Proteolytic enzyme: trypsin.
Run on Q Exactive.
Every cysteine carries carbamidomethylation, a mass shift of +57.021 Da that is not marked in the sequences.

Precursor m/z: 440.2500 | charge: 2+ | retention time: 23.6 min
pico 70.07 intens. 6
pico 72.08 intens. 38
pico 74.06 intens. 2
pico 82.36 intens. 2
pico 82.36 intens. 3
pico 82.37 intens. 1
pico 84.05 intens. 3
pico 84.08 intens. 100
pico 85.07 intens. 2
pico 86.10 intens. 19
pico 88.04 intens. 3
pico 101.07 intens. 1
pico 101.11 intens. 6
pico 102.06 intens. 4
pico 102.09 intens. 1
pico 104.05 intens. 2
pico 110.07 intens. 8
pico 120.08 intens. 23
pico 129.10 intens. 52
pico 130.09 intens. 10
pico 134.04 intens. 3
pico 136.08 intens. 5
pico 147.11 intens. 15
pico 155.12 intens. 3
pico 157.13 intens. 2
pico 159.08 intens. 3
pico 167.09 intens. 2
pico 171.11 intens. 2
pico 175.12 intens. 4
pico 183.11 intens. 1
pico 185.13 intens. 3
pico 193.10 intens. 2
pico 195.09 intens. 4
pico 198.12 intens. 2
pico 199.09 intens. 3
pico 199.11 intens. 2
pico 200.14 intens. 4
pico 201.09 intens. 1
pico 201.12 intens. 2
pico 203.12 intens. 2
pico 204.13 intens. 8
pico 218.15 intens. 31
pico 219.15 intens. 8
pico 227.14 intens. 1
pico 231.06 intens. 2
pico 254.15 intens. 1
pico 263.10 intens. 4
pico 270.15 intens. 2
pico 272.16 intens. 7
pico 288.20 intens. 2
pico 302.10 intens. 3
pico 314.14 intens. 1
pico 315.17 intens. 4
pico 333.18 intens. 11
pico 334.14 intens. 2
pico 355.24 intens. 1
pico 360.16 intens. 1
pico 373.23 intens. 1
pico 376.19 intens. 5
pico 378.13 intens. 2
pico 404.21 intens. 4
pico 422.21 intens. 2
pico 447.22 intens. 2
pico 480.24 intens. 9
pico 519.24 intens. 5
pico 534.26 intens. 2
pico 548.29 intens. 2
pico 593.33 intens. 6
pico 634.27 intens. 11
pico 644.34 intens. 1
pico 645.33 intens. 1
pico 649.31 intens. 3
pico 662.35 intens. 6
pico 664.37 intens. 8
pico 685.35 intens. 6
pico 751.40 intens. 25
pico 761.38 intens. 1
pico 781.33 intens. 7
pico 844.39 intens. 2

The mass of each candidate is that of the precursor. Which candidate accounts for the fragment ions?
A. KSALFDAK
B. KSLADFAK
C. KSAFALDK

Option A. Per candidate, the matched b and y ions number 8 for A, 6 for B and 4 for C.

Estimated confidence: 99%
Labelled peaks:
147.11 → y1
218.15 → y2
333.18 → y3
480.24 → y4
593.33 → y5
664.37 → y6
751.40 → y7
662.35 → b6
129.10 → y1-H2O
130.09 → y1-NH3
200.14 → y2-H2O
201.12 → y2-NH3
315.17 → y3-H2O
198.12 → b2-H2O
199.11 → b2-NH3
270.15 → b3-NH3
644.34 → b6-H2O
645.33 → b6-NH3
101.11 → a1
254.15 → internal-SAL-H2O
272.16 → internal-SAL
334.14 → internal-FDA
376.19 → internal-LFD
447.22 → internal-ALFD
84.08 → imm. K-NH3
86.10 → imm. L/I
88.04 → imm. D
120.08 → imm. F
Probably mixed in: VFDDAEGK, 2+, precursor 440.71. Ions: y2 204.13, y4 404.21, y5 519.24, y6 634.27, y7 781.33